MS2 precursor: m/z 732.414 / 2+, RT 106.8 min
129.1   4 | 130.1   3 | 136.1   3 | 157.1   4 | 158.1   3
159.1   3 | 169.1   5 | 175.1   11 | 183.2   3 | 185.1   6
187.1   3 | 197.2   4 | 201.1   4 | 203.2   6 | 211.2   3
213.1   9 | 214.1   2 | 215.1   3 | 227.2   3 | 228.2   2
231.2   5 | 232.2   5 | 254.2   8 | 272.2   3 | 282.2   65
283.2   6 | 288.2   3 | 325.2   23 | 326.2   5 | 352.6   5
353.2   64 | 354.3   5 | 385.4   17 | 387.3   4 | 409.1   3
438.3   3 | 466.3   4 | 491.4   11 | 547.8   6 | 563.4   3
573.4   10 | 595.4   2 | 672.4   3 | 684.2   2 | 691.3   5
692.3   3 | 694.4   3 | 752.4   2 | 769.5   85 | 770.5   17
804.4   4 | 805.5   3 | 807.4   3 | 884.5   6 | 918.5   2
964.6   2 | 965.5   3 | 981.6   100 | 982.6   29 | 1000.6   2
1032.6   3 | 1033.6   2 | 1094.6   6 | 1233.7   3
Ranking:
1. QVAALPDPVGEVLR | 99%
Molecular formula: C65H110N18O20
Protein: Gamma-glutamyl phosphate reductase (proA, A0R115)
Residues: 104-117
Protein's organism: Mycolicibacterium smegmatis
Residues the ladder does not order: Q1-V2, G10-E11
Fragment assignments: y9 (981.6); y7 (769.5); b3-NH3 (282.2); b4-NH3 (353.2); y9 isotope (982.6); y7++ (385.4); y7 isotope (770.5); y9++ (491.4); y1 (175.1); y5 (573.4); y10++ (547.8); y10 (1094.6); y8 (884.5); b4-NH3 isotope (354.3); y1-H2O (157.1); y3 (387.3); b5-NH3 (466.3); y6 (672.4); y2 (288.2); b6-NH3 (563.4); b2-NH3 (211.2); y7-NH3 (752.4); b2 (228.2); y9-NH3 (964.6)

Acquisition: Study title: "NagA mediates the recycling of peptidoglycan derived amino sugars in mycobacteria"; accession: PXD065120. Sample species: Mycolicibacterium smegmatis. Recorded for this sample: material: whole cells; medium: Middlebrook 7H9; time: mid-exponential phase (OD600 0.8); genotype: nagA deletion mutant. The protein sample was treated with trypsin for digestion. Acquisition instrument: Orbitrap Fusion. Fragment m/z values are accurate only to about 0.5.